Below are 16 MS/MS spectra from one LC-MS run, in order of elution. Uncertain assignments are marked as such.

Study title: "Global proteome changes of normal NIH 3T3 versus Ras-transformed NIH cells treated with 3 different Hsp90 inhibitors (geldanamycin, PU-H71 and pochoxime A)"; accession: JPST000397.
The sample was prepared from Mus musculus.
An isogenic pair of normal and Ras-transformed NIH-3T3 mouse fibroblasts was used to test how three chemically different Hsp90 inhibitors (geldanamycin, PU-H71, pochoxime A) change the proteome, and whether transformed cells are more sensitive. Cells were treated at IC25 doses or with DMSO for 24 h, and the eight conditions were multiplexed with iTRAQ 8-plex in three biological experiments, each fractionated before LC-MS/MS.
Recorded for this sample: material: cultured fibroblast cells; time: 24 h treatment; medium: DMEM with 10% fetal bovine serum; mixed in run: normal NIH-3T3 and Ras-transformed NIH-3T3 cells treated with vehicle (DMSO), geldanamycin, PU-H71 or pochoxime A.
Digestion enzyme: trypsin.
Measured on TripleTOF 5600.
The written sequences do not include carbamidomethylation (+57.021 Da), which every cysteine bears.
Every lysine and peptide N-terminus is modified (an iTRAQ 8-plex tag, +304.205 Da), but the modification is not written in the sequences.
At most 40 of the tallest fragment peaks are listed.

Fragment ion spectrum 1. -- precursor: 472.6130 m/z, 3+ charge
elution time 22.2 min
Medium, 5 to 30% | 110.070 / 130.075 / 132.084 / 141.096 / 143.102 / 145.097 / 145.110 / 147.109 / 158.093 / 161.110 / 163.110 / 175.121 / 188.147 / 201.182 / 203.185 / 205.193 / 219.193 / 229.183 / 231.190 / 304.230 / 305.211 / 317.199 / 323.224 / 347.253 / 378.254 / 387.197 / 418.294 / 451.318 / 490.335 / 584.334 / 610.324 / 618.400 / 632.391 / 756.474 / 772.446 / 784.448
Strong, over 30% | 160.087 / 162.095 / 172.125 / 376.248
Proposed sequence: IVDQIRPDR
Chance of being right: 0.40
Peak labels: 175.12 -> y1; 387.20 -> y3; 784.45 -> y6; 418.29 -> b1; 632.39 -> b3; 158.09 -> y1-NH3; 305.21 -> cleaved tag

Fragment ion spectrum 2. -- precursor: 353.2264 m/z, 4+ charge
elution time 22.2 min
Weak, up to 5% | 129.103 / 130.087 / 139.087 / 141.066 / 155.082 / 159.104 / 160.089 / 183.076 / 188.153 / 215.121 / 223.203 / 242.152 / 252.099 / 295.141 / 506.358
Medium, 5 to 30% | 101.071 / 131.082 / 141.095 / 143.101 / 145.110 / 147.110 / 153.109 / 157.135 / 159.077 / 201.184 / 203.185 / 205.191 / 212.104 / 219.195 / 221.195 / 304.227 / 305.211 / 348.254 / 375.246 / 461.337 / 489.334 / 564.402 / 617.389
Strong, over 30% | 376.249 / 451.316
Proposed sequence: ALQASALK
Chance of being right: 0.98
Peak labels: 451.32 -> y1; 564.40 -> y2; 376.25 -> b1; 489.33 -> b2; 617.39 -> b3; 348.25 -> a1; 461.34 -> a2; 131.08 -> int. AS-CO; 141.07 -> int. AS-H2O; 159.08 -> int. AS; 242.15 -> int. LQ; 101.07 -> Q immonium; 305.21 -> cleaved tag

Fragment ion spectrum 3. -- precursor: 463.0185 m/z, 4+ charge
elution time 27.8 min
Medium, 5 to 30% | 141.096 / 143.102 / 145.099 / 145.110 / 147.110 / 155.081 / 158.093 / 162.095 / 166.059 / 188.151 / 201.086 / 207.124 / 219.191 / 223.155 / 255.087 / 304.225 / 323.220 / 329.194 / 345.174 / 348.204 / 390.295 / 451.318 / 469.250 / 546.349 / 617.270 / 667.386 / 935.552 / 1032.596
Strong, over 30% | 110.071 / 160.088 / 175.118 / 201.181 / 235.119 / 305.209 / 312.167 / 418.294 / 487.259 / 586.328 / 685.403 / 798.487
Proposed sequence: LQAEAPHIVVGTPGR
Chance of being right: 0.99
Peak labels: 175.12 -> y1; 329.19 -> y3; 487.26 -> y5; 586.33 -> y6; 685.40 -> y7; 798.49 -> y8; 935.55 -> y9; 1032.60 -> y10; 418.29 -> b1; 546.35 -> b2; 158.09 -> y1-NH3; 312.17 -> y3-NH3; 469.25 -> y5-H2O; 667.39 -> y7-H2O; 390.30 -> a1; 155.08 -> int. PG; 201.09 -> int. AE; 207.12 -> int. PH-CO; 235.12 -> int. PH; 348.20 -> int. PHI; 110.07 -> H immonium

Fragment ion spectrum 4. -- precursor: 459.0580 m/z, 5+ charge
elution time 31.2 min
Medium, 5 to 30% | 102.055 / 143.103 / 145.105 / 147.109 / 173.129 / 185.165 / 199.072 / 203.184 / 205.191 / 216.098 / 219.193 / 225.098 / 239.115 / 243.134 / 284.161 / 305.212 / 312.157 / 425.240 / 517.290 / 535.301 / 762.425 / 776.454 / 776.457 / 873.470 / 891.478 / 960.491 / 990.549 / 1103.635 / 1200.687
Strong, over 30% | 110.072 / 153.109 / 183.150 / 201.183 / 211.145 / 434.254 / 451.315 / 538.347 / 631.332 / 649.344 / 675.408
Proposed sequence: ETNLESLPLVDTHSK
Chance of being right: 0.99
Peak labels: 451.32 -> y1; 538.35 -> y2; 675.41 -> y3; 776.46 -> y4; 990.55 -> y6; 1103.64 -> y7; 1200.69 -> y8; 434.25 -> b1; 535.30 -> b2; 649.34 -> b3; 762.43 -> b4; 891.48 -> b5; 517.29 -> b2-H2O; 631.33 -> b3-H2O; 960.49 -> b6-H2O; 183.15 -> int. LP-CO; 211.15 -> int. LP; 216.10 -> int. TN; 225.10 -> int. HS; 239.12 -> int. TH; 243.13 -> int. LE; 425.24 -> int. PLVD; 102.06 -> E immonium; 110.07 -> H immonium; 305.21 -> cleaved tag

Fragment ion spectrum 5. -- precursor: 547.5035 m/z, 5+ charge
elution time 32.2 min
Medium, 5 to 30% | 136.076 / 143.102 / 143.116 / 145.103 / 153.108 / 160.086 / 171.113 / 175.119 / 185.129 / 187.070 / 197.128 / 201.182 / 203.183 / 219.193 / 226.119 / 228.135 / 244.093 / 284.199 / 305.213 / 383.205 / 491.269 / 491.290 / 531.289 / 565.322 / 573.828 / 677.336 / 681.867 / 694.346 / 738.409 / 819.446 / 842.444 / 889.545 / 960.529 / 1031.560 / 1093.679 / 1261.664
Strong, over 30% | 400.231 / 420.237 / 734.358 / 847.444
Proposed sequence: DAGEGLLAVQITDQEGKPQR
Chance of being right: 0.99
Peak labels: 175.12 -> y1; 400.23 -> y3; 889.55 -> y5; 573.83 -> y7^2; 1261.66 -> y8; 681.87 -> y9^2; 738.41 -> y10^2; 420.24 -> b1; 491.27 -> b2; 677.34 -> b4; 734.36 -> b5; 847.44 -> b6; 960.53 -> b7; 1031.56 -> b8; 383.21 -> y3-NH3; 565.32 -> y7-NH3^2; 819.45 -> a6; 143.12 -> int. GL-CO; 171.11 -> int. GL; 185.13 -> int. LA; 187.07 -> int. GE; 226.12 -> int. PQ; 228.14 -> int. VQ; 244.09 -> int. DQ; 305.21 -> cleaved tag

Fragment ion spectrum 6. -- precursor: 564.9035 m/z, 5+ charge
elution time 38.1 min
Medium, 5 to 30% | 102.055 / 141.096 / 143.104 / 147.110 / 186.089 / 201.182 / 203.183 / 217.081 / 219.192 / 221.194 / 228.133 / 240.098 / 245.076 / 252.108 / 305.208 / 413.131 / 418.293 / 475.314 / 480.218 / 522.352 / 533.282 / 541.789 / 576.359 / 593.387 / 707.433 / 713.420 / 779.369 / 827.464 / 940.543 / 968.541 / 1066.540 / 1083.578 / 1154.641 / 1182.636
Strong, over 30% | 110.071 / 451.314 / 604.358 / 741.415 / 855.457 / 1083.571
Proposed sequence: LGEHNIDVLEGNEQFINAAK picked at isotope +1
Chance of being right: 0.90
Peak labels: 451.31 -> y1; 522.35 -> y2; 593.39 -> y3; 707.43 -> y4; 418.29 -> b1; 475.31 -> b2; 604.36 -> b3; 741.42 -> b4; 855.46 -> b5; 968.54 -> b6; 1083.57 -> b7; 1182.64 -> b8; 1066.54 -> b7-NH3; 533.28 -> b7-H2O^2; 576.36 -> a3; 713.42 -> a4; 827.46 -> a5; 940.54 -> a6; 1154.64 -> a8; 228.13 -> int. NI; 252.11 -> int. HN; 480.22 -> int. HNID; 102.06 -> E immonium; 110.07 -> H immonium; 305.21 -> cleaved tag

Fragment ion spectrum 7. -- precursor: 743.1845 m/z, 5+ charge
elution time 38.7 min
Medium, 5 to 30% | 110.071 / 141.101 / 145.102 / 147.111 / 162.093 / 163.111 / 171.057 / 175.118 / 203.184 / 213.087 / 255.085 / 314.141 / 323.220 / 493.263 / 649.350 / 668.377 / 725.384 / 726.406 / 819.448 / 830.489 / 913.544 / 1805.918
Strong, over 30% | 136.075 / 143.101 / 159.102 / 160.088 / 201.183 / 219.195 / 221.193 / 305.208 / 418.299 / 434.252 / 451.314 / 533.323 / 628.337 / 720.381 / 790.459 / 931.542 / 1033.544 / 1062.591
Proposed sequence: IDPTVTMMQVEEKPDVTYSDVGGCK
Chance of being right: 0.90
Peak labels: 451.31 -> y1; 668.38 -> y3; 725.38 -> y4; 418.30 -> b1; 533.32 -> b2; 830.49 -> b5; 931.54 -> b6; 1062.59 -> b7; 913.54 -> b6-H2O; 790.46 -> int. VEEK; 136.08 -> Y immonium

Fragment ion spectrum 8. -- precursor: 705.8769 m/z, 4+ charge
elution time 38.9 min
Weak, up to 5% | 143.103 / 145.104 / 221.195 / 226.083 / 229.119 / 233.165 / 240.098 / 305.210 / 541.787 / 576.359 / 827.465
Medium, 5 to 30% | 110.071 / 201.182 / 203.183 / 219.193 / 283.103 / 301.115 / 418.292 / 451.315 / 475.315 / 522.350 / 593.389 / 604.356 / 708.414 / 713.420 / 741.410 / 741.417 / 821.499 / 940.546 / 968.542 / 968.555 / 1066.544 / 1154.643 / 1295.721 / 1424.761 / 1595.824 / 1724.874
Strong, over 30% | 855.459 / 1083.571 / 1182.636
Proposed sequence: LGEHNIDVLEGNEQFINAAK picked at isotope +1
Chance of being right: 0.90
Peak labels: 451.32 -> y1; 522.35 -> y2; 593.39 -> y3; 418.29 -> b1; 475.32 -> b2; 604.36 -> b3; 741.42 -> b4; 855.46 -> b5; 968.54 -> b6; 1083.57 -> b7; 1182.64 -> b8; 1295.72 -> b9; 1424.76 -> b10; 1595.82 -> b12; 1724.87 -> b13; 1066.54 -> b7-NH3; 576.36 -> a3; 713.42 -> a4; 827.47 -> a5; 940.55 -> a6; 1154.64 -> a8; 229.12 -> int. ID; 283.10 -> int. EGN-H2O; 301.12 -> int. EGN; 110.07 -> H immonium; 305.21 -> cleaved tag

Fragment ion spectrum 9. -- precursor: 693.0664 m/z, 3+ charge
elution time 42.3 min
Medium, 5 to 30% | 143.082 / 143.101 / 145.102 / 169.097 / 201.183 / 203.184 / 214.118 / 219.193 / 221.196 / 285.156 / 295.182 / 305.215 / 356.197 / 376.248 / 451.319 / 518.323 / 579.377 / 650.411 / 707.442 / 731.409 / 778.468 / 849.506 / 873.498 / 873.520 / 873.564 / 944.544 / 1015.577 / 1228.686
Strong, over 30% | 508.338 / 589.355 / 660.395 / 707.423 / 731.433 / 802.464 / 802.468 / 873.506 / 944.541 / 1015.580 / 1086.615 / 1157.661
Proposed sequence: AAAAAAAAAAAAAAAGAAGK
Chance of being right: 0.99
Peak labels: 451.32 -> y1; 508.34 -> y2; 579.38 -> y3; 650.41 -> y4; 778.47 -> y6; 849.51 -> y7; 376.25 -> b1; 518.32 -> b3; 589.36 -> b4; 660.40 -> b5; 731.43 -> b6; 802.47 -> b7; 873.51 -> b8; 944.54 -> b9; 1015.58 -> b10; 1086.62 -> b11; 1157.66 -> b12; 1228.69 -> b13; 143.08 -> int. AA; 214.12 -> int. AAA; 285.16 -> int. AAAA

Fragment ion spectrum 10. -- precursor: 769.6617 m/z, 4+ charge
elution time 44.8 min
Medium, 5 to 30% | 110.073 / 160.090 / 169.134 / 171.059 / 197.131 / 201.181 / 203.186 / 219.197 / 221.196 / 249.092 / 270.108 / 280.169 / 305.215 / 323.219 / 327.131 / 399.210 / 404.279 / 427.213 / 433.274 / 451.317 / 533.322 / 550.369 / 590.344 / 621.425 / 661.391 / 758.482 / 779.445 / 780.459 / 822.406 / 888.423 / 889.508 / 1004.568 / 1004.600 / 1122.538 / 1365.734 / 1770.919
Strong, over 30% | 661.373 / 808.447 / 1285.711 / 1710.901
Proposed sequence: VEGAFPVTM(ox)LPGDGVGPELMHAVK
Chance of being right: 0.99
Peak labels: 451.32 -> y1; 621.43 -> y3; 758.48 -> y4; 889.51 -> y5; 1285.71 -> y9; 1710.90 -> y14; 404.28 -> b1; 533.32 -> b2; 590.34 -> b3; 661.37 -> b4; 808.45 -> b5; 1004.57 -> b7; 1365.73 -> b10; 270.11 -> int. PGD; 327.13 -> int. PGDG; 110.07 -> H immonium

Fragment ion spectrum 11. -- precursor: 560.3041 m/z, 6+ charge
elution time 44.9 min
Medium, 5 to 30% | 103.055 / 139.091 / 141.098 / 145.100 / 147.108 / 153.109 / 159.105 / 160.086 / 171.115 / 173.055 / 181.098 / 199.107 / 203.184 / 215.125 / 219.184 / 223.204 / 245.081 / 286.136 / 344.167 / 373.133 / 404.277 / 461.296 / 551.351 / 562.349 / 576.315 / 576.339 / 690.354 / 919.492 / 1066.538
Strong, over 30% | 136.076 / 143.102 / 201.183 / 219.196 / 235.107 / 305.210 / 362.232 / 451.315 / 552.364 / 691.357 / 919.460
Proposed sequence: GVDDLDFFIGDEAIEKPTYATK
Chance of being right: 0.90
Peak labels: 451.32 -> y1; 552.36 -> y2; 362.23 -> b1; 461.30 -> b2; 576.34 -> b3; 691.36 -> b4; 919.46 -> b6; 1066.54 -> b7; 286.14 -> int. IGD; 373.13 -> int. GDEA; 136.08 -> Y immonium; 305.21 -> cleaved tag

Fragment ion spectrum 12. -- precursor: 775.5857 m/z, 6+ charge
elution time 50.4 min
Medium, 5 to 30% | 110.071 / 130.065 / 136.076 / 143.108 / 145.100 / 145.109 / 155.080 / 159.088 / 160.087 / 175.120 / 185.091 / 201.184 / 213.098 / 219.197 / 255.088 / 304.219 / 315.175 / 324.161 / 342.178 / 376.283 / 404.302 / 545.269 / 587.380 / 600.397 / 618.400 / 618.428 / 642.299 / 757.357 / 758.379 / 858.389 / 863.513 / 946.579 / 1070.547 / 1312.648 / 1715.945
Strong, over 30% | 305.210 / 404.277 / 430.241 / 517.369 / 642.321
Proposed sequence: VLTPTQVMNRPSSISWDGLDPGKLYTLVLTDPDAPSR
Chance of being right: 0.90
Peak labels: 175.12 -> y1; 430.24 -> y4; 545.27 -> y5; 642.32 -> y6; 757.36 -> y7; 858.39 -> y8; 1070.55 -> y10; 404.28 -> b1; 517.37 -> b2; 1715.95 -> b13; 342.18 -> y3-NH3; 600.40 -> b3-H2O; 376.28 -> a1; 155.08 -> int. PG; 185.09 -> int. PS; 587.38 -> int. PGK; 136.08 -> Y immonium; 305.21 -> cleaved tag

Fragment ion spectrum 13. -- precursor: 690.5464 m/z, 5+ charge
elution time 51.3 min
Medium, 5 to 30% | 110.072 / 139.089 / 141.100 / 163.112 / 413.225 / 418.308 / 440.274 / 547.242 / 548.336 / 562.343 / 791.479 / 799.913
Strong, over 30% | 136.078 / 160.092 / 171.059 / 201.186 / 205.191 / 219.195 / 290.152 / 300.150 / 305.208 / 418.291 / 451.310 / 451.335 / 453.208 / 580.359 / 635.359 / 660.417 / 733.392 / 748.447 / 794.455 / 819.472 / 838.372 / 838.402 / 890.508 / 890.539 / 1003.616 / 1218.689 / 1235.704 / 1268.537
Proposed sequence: LLEM(ox)NLMHAPQVADAILGNQMFTHYDR
Chance of being right: 0.45
Other candidates: LLEMNLM(ox)HAPQVADAILGNQMFTHYDR (0.10)
The doubt is over which residue is modified.
Peak labels (top candidate): 453.21 -> y3; 838.37 -> y6; 1268.54 -> y10; 418.29 -> b1; 660.42 -> b3; 799.91 -> b11^2; 300.15 -> int. DAI; 110.07 -> H immonium; 136.08 -> Y immonium; 305.21 -> cleaved tag

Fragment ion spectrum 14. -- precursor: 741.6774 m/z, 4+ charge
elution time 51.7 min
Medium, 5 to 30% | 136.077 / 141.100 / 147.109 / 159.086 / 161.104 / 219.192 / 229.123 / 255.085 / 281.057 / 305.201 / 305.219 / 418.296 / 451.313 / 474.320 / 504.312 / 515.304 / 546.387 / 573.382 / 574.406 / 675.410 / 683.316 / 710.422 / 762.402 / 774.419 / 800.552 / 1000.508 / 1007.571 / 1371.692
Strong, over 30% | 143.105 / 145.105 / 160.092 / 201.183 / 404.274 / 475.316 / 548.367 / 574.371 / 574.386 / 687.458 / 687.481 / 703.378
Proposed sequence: VAVLISGTGSNLQALIDSTRDPK
Chance of being right: 0.90
Peak labels: 451.31 -> y1; 548.37 -> y2; 1007.57 -> y6; 710.42 -> y10^2; 404.27 -> b1; 475.32 -> b2; 574.39 -> b3; 687.48 -> b4; 800.55 -> b5; 546.39 -> a3

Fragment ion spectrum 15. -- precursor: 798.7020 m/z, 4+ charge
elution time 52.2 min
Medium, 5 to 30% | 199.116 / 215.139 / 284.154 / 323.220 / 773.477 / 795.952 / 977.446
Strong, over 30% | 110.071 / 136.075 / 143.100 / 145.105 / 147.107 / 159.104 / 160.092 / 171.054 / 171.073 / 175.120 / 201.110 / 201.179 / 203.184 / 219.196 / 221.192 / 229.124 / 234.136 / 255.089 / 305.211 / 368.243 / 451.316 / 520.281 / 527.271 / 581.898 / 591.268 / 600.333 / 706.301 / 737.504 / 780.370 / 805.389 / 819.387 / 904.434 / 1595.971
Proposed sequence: ALIKQPTVLILDEATSALDAESER
Chance of being right: 0.90
Peak labels: 175.12 -> y1; 591.27 -> y5; 706.30 -> y6; 819.39 -> y7; 977.45 -> y9; 581.90 -> b5^2; 305.21 -> cleaved tag

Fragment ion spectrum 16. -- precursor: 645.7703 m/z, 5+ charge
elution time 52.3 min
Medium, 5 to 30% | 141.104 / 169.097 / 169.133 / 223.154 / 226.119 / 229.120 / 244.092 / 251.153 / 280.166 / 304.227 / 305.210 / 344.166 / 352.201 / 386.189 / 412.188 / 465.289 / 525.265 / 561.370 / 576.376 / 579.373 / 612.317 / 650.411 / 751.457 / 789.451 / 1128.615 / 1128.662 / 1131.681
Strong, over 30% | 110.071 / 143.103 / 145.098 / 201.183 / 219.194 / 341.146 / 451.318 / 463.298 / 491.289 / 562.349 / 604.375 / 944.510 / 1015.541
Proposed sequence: WLPAGDALLQM(ox)ITIHLPSPVTAQK
Chance of being right: 0.90
Peak labels: 451.32 -> y1; 579.37 -> y2; 650.41 -> y3; 751.46 -> y4; 491.29 -> b1; 604.38 -> b2; 944.51 -> b6; 1015.54 -> b7; 1128.62 -> b8; 562.35 -> y2-NH3; 465.29 -> y6-H2O^2; 463.30 -> a1; 576.38 -> a2; 169.10 -> int. PA; 226.12 -> int. PAG; 244.09 -> int. AGD; 341.15 -> int. PAGD; 525.27 -> int. PAGDAL; 110.07 -> H immonium; 305.21 -> cleaved tag